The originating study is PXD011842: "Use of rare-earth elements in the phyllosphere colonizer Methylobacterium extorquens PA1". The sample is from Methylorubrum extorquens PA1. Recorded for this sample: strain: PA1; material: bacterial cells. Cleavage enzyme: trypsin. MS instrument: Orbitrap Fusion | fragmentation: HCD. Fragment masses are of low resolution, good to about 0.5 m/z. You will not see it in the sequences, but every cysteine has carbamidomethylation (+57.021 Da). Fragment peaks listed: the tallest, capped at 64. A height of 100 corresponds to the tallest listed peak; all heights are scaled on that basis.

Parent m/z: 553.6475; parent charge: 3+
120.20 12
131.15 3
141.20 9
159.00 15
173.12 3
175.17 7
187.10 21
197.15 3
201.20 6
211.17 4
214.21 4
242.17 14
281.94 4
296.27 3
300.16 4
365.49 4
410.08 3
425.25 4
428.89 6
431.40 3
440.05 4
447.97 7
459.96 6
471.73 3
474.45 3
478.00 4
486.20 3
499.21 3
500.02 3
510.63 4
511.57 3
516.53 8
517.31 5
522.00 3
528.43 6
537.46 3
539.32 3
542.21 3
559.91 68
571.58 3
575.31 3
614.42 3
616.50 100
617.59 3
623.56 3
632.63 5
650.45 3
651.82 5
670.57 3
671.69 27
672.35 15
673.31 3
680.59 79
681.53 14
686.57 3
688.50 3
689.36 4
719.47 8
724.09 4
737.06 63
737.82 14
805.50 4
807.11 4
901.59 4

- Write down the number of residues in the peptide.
  14 residues in total.

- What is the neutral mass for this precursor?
  Evaluating 3 × (m/z − 1.00728) gives 1657.921 Da.

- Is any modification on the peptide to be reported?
  No, none to report.

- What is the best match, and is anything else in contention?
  {"GELQLSILIETMRR": "near certain"}

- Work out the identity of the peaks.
  175.17 [y1]; 805.50 [y6]; 459.96 [y7^2+]; 516.53 [y8^2+]; 559.91 [y9^2+]; 616.50 [y10^2+]; 680.59 [y11^2+]; 737.06 [y12^2+]; 187.10 [b2]; 300.16 [b3]; 159.00 [a2]; 671.69 [y11-H2O^2+ or y11-NH3^2+]

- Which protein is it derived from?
  Large ribosomal subunit assembly factor BipA (typA, A0A1S1P7R4), residues 361 to 374.

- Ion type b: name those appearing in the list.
  b2 and b3.

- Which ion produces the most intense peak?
  The peak at m/z 616.50 belongs to y10^2+, i.e. the last 10 residues (LSILIETMRR), charge 2+.